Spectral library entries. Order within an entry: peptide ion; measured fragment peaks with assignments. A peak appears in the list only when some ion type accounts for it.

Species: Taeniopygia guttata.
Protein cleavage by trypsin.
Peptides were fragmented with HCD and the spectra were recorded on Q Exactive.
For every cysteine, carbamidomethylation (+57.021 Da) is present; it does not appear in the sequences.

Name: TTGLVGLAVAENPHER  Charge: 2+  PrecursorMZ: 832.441
<pre>
(143.118, 107) = internal GL-CO
(158.092, 46) = y1-NH3
(159.076, 45) = internal TG
(171.113, 155) = internal GL
(175.120, 388) = y1
(185.092, 136) = b2-H2O
(203.103, 122) = b2
(242.114, 380) = b3-H2O
(242.150, 60) = internal GLA
(254.149, 46) = internal TGL-H2O
(260.124, 454) = b3
(270.182, 114) = internal GLV
(272.162, 148) = internal TGL
(304.161, 61) = y2
(327.203, 122) = internal GLVG
(341.219, 70) = internal VGLA
(345.214, 366) = a4
(355.197, 130) = b4-H2O
(373.209, 374) = b4
(444.282, 68) = a5
(454.265, 135) = b5-H2O
(472.278, 51) = b5
(511.290, 56) = b6-H2O
(529.299, 45) = b6
(538.272, 254) = y4
(652.315, 299) = y5
(781.359, 180) = y6
(852.392, 641) = y7
(951.464, 498) = y8
(1022.500, 791) = y9
(1135.580, 170) = y10
(1192.607, 999) = y11
(1291.675, 384) = y12
</pre>
Est. probability: 0.99